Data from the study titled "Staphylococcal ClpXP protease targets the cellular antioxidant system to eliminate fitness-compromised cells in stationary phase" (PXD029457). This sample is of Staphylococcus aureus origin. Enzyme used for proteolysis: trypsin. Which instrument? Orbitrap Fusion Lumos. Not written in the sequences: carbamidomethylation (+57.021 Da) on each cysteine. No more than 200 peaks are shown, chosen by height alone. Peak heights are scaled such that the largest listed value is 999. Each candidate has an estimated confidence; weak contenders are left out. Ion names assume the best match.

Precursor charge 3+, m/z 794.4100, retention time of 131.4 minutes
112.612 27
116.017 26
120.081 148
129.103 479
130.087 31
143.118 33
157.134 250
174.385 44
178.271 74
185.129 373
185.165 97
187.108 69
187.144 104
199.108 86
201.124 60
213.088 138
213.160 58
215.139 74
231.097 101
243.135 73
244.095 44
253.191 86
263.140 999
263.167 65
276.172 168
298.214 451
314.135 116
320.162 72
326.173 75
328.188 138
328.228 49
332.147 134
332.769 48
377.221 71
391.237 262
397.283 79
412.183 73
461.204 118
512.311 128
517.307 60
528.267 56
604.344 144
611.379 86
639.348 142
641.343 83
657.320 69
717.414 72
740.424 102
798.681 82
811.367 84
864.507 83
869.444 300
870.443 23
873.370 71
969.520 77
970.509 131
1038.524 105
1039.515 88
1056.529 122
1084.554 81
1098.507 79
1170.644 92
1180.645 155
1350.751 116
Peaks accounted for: 120.081 immonium F | 157.134 a2 | 185.129 b2 | 185.165 int(LV-CO) | 187.144 int(TL-CO) | 201.124 int(SI) | 213.088 int(ET-H2O) | 213.160 int(LV) | 215.139 int(TL) | 231.097 int(ET) | 243.135 int(IE) | 244.095 int(EN) | 263.140 y2 | 276.172 int(FK) | 298.214 b3 | 314.135 int(TET-H2O) | 328.188 int(LVD) | 332.147 int(TET) | 377.221 int(TFK) | 391.237 y3 | 397.283 b4 | 512.311 b5 | 611.379 b6 | 639.348 y5 | 740.424 b7 | 869.444 y7 | 870.443 y7+i | 1038.524 b10-H2O | 1056.529 b10
Plausible peptides:
- AILVDVENDSIETLTETFKPF [0.99]
Theoretical neutral mass: 2380.2050 Da
Mass error: +1.3 ppm
Share of listed intensity explained: 62%
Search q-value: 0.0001
Specificity: one end was not made by the enzyme
Residues the ladder does not order: A1-I2, N8-S10, I11-L14, T15-E16, T17-F18, P20-F21